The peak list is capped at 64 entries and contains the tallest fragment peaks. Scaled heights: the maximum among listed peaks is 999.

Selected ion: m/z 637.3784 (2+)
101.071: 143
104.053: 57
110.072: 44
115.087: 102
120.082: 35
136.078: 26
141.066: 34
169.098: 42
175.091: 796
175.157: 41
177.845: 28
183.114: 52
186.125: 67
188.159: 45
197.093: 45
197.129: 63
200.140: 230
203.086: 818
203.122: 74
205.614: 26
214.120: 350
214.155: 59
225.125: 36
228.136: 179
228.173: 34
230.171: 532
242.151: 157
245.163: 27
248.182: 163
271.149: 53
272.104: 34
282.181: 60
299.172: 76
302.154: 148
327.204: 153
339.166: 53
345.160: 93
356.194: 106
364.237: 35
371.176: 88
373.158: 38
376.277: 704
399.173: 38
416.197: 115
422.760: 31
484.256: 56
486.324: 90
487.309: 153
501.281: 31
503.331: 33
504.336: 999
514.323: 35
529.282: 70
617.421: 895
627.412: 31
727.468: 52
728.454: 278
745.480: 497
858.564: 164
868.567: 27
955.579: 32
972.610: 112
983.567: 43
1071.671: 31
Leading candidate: AMVNLQIQK(tmt), 99%
Modified residues: a TMT 6/10/11-plex tag on K9
Chemical formula: C53[13C]4H101N14[15N]O15S
Intensity explained: 83%
Cleavages seen: 7 of 8
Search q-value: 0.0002
Taxon: Mus musculus
Observed mass: 1272.742 Da
Order taken from the database: A1-M2
Ion assignments: y1 (376.277) | y2 (504.336) | y3 (617.421) | y4 (745.480) | y5 (858.564) | y6 (972.610) | y7 (1071.671) | b2 (203.086) | b3 (302.154) | b4 (416.197) | b5 (529.282) | y2-H2O (486.324) | y2-NH3 (487.309) | y4-H2O (727.468) | y4-NH3 (728.454) | y6-NH3 (955.579) | b4-NH3 (399.173) | a2 (175.091) | int. VN-CO (186.125) | int. NL-CO (200.140) | int. VN (214.120) | int. LQ-CO (214.155) | int. NL (228.136) | int. LQ (242.151) | int. VNL (327.204) | int. MVN (345.160) | int. NLQ (356.194) | immonium Q (101.071) | immonium M (104.053) | intact tag (230.171)

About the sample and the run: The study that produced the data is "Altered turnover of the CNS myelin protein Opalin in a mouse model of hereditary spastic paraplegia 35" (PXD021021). The sample originates from Mus musculus. Protease for the digest: trypsin. The measurements were made on LTQ Orbitrap Velos. Note that fragments of known charge are reported as if singly charged.